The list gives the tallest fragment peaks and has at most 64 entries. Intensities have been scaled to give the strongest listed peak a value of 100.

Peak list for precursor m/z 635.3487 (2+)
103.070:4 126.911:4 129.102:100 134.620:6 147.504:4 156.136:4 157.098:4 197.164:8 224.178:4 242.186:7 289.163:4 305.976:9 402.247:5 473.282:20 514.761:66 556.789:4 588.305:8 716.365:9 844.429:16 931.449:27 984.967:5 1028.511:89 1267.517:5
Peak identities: 1028.511 y10 | 514.761 y10++ | 931.449 y9 | 473.282 y5 | 844.429 y8 | 716.365 y7 | 588.305 y6 | 242.186 b2 | 402.247 y4 | 289.163 y3 | 224.178 b2-H2O
Match: KIPSQQDALGGR (confidence 0.99)
Modifications: none
Molecular formula: C53H92N18O18
Precursor error: -0.7 ppm
Explained intensity: 62%
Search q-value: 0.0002
Species: Homo sapiens
Precursor neutral mass: 1268.683 Da
Order not shown by the fragments: K1-I2, G10-R12

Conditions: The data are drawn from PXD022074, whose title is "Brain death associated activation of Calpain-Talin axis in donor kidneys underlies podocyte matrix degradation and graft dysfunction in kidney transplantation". Derived from Homo sapiens. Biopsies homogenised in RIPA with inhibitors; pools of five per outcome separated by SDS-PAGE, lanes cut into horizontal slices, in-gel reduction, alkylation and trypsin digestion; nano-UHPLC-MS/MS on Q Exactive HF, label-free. Sample details: run type: fraction series; material: kidney cortex biopsy, pooled; fraction: gel slice 03. enzyme=trypsin. Analysis was carried out on Q Exactive HF.